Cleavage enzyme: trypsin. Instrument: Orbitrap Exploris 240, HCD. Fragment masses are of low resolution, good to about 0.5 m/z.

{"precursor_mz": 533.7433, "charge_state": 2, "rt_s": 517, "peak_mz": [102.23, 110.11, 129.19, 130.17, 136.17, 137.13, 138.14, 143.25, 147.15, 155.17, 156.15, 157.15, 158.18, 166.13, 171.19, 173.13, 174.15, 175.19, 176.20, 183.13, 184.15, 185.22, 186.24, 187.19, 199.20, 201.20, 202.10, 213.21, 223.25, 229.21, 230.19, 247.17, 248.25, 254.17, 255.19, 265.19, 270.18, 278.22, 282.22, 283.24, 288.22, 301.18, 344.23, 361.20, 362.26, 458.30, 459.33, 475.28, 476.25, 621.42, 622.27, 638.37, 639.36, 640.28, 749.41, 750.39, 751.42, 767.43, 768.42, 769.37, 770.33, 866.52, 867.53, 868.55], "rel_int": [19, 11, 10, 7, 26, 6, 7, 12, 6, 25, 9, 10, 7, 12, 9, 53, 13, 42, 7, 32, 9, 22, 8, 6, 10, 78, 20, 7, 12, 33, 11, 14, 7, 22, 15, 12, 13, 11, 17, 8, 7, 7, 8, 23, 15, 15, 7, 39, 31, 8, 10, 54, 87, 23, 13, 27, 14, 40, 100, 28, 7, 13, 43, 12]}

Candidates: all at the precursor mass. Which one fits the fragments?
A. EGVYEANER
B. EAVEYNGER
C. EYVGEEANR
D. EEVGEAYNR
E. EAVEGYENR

(B)
Matched b and y ions per candidate: 2 for A, 7 for B, 1 for C, 1 for D and 5 for E.

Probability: 0.99
What each peak is:
175.19 y1
361.20 y3
475.28 y4
638.37 y5
767.43 y6
866.52 y7
201.20 b2
157.15 y1-H2O
344.23 y3-NH3
458.30 y4-NH3
621.42 y5-NH3
749.41 y6-H2O
750.39 y6-NH3
183.13 b2-H2O
282.22 b3-H2O
173.13 a2
136.17 Imm-Y
751.42 y6-NH3 iso1